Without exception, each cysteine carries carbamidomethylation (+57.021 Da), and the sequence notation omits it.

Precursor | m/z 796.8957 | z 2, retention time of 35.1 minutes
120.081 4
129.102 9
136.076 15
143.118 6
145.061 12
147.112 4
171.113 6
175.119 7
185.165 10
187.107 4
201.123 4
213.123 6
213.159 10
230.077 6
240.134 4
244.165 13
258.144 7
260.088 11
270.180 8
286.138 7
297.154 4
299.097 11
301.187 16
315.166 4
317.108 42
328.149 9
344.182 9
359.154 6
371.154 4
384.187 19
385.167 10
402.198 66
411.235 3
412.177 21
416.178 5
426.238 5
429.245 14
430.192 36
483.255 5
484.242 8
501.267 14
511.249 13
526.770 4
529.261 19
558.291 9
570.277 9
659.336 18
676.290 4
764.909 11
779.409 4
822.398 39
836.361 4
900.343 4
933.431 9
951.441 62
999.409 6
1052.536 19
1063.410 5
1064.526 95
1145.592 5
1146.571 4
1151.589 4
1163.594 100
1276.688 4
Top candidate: SGDGIVIEYTEQGPK
Posterior probability: 99%
Close rivals: none
Mass error: +2.4 ppm
Measured neutral mass: 1591.777 Da
Labelled peaks: {"129.102": "y1-H2O", "136.076": "imm(Y)", "143.118": "int GI-CO", "145.061": "b2", "147.112": "y1", "171.113": "int GI", "185.165": "int IV-CO", "213.159": "int IV", "230.077": "int GDG", "244.165": "y2", "260.088": "b3", "270.180": "int GIV", "286.138": "int DGI", "299.097": "b4-H2O", "301.187": "y3", "317.108": "b4", "359.154": "int TEQ", "402.198": "a5", "411.235": "y4-H2O", "416.178": "int TEQG", "429.245": "y4", "430.192": "b5", "501.267": "a6", "511.249": "b6-H2O", "529.261": "b6", "558.291": "y5", "659.336": "y6", "822.398": "y7", "933.431": "y8-H2O", "951.441": "y8", "1064.526": "y9", "1145.592": "y10-H2O", "1146.571": "y10-NH3", "1163.594": "y10", "1276.688": "y11"}

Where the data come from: Peptides were generated by digestion with trypsin. The fragments were produced by HCD.